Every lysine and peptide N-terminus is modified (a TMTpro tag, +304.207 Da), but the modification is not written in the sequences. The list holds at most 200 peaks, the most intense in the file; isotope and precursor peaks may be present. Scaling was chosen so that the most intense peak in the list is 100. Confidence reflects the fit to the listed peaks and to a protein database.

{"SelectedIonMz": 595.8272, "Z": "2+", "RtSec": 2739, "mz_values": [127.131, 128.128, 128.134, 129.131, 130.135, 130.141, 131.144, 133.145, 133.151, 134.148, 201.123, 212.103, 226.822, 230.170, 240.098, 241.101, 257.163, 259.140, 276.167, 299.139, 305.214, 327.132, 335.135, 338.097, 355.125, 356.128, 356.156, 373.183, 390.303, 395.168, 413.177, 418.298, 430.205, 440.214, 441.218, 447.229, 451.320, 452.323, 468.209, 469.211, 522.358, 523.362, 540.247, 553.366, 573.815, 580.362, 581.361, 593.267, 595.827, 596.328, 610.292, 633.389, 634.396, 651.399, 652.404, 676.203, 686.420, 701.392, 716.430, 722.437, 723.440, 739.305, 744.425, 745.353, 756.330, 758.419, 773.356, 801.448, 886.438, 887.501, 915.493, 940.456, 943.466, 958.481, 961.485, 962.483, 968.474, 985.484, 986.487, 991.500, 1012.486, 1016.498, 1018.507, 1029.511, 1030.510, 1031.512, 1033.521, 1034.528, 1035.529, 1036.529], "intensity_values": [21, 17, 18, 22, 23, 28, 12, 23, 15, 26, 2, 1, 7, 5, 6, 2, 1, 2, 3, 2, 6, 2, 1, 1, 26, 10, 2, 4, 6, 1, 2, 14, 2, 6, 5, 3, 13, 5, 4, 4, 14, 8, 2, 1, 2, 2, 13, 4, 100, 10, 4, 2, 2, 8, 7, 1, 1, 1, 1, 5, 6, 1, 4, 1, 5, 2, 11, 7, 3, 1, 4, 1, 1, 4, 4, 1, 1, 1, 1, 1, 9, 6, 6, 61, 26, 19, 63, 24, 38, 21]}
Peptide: IYYGNTR
Chance of being right: 0.99
Mods: only the fixed ones
Theoretical neutral mass: 1189.6416 Da
Precursor error: -1.5 ppm
Share of listed intensity explained: 47%
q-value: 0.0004
Protein match: Cytidine/deoxycytidylate deaminase family protein (Bd0085, Q6MRJ4)
Species: Bdellovibrio bacteriovorus
Observed mass: 1189.640 Da
Peak assignments:
precursor^2 595.827
tag reporter 130.141
tag reporter 134.148
tag reporter 133.145
tag reporter 130.135
tag reporter 129.131
tag reporter 127.131
tag reporter 128.134
tag reporter 128.128
tag reporter 133.151
b1 418.298
b2 581.361
tag reporter 131.144
y6 773.356
precursor^2 iso1 596.328
b4 801.448
a1 390.303
tag ion 305.214
y6-NH3 756.330
b3 744.425
b5 915.493
y5 610.292
y5-NH3 593.267
y3-NH3 373.183
y4 447.229
y2 276.167
y2-NH3 259.140
y4-NH3 430.205
a2 553.366
a3 716.430
internal-YGN 335.135

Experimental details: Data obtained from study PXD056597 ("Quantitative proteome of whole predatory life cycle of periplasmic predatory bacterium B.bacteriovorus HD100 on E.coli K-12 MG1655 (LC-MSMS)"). Organism of origin: Bdellovibrio bacteriovorus HD100. Sample conditions: strain: HD100 and K-12 MG1655; material: cell pellet; genotype: wild type; medium: Ca/HEPES buffer. The protein sample was treated with trypsin for digestion. The instrument used was Orbitrap Fusion Lumos.